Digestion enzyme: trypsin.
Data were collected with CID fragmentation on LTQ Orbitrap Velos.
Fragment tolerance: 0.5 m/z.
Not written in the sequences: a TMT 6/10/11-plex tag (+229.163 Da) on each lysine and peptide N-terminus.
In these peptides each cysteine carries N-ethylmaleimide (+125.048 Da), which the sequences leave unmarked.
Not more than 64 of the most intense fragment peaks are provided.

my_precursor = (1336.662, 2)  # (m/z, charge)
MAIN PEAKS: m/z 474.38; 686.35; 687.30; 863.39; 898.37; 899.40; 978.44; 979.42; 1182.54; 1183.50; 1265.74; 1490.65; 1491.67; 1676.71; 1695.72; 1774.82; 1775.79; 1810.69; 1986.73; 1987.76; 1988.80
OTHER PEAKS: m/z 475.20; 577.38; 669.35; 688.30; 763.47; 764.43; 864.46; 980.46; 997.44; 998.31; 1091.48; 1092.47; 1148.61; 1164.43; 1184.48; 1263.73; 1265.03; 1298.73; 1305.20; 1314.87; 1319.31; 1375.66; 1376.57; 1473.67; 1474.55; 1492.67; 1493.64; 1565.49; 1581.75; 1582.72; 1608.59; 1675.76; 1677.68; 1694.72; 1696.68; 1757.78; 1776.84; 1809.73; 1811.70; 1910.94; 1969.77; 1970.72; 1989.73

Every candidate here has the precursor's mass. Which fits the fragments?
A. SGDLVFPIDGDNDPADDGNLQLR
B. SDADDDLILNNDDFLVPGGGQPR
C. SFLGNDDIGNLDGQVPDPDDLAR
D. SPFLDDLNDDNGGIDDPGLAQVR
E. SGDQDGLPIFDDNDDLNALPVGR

C, which is SFLGNDDIGNLDGQVPDPDDLAR. Count of matched b and y ions: 2 for A, 1 for B, 18 for C, 0 for D and 3 for E.

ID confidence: 0.99
Peak assignments: 474.38 (y4), 686.35 (y6 +PD), 898.37 (y8 +PD), 997.44 (y9 +V), 1182.54 (y11 +GQ), 1581.75 (y15), 1694.72 (y16 +I), 1809.73 (y17 +D), 577.38 (b3 +SFL), 863.39 (b6 +GND), 978.44 (b7 +D), 1091.48 (b8 +I), 1148.61 (b9 +G), 1375.66 (b11 +NL), 1490.65 (b12 +D), 1675.76 (b14 +GQ), 1774.82 (b15 +V), 1986.73 (b17 +PD), 669.35 (y6-NH3), 1164.43 (y11-H2O), 1676.71 (y16-H2O), 1473.67 (b12-NH3), 1757.78 (b15-NH3), 1969.77 (b17-NH3), 475.20 (y4 iso1), 687.30 (y6 iso1), 864.46 (b6 iso1), 899.40 (y8 iso1), 998.31 (y9 iso1), 1092.47 (b8 iso1), 1376.57 (b11 iso1), 1491.67 (b12 iso1), 1970.72 (b17-NH3 iso1)